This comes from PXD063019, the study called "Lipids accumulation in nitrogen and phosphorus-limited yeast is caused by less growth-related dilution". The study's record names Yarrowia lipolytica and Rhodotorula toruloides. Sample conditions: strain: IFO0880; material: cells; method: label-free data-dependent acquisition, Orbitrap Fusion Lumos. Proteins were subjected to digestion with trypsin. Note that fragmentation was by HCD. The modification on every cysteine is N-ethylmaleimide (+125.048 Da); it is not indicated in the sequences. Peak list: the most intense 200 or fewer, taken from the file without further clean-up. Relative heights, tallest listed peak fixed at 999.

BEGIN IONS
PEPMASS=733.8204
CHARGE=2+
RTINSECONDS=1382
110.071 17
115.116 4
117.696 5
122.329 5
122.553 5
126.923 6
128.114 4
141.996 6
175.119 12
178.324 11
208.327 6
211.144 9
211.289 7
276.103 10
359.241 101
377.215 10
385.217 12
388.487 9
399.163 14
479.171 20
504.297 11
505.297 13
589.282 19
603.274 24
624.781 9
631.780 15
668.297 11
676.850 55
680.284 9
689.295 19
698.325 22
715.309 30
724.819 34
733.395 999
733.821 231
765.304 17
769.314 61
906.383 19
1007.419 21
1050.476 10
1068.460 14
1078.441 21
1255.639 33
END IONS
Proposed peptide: MSGLATHPDSAHGDA
Estimated confidence: 99%
Precursor error: +0.4 ppm
Explained intensity: 28%
Bonds covered: 11 of 14
Assignments: 110.071: immonium H, 276.103: b3, 399.163: y4, 603.274: b12++, 624.781: y13++, 631.780: b13++, 668.297: y14++, 680.284: b14-H2O++, 689.295: b14++, 698.325: b7, 724.819: precursor-H2O++, 733.821: precursor++, 769.314: y8, 906.383: y9, 1007.419: y10, 1050.476: b11-H2O, 1068.460: b11, 1078.441: y11